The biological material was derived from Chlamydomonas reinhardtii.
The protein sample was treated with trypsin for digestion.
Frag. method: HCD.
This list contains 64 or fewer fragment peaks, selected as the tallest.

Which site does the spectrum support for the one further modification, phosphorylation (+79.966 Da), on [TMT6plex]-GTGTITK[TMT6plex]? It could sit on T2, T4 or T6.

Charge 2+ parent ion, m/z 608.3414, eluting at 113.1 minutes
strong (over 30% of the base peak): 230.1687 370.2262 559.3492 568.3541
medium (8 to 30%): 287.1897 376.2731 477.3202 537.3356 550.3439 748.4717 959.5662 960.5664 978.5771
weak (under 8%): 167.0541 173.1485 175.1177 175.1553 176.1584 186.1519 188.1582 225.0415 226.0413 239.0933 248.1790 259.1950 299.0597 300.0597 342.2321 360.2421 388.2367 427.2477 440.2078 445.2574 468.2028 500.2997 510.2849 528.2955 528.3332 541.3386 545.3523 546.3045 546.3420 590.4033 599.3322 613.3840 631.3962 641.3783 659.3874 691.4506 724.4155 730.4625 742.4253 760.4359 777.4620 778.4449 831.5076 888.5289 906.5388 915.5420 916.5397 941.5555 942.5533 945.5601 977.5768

Modification site T2, peptide [TMT6plex]-GT[Phospho]GTITK[TMT6plex]. Localization to T2 is in line with b2 at 468.2028, y4 at 691.4506 and y5 at 748.4717; localization to T4 is not. The site that agrees with y2 at 477.3202, y3 at 590.4033 and y5 at 748.4717 is T2 and not T6.

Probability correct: 98%
Fragment ions:
- y1 +K[TMT6plex], 376.2731
- y2 +T, 477.3202
- y3 +I, 590.4033
- y4 +T, 691.4506
- y5 +G, 748.4717
- b1 +[TMT6plex]-G, 287.1897
- b2 +T[Phospho], 468.2028
- y5-18, 730.4625
- y6-98, 831.5076
- b2-98, 370.2262
- b3-98, 427.2477
- b4-98, 528.2955
- b5-98, 641.3783
- b6-98, 742.4253
- a1, 259.1950
- a2, 440.2078
- p-98(2+), 559.3492
- p-18(2+), 599.3322
- cleaved tag, 230.1687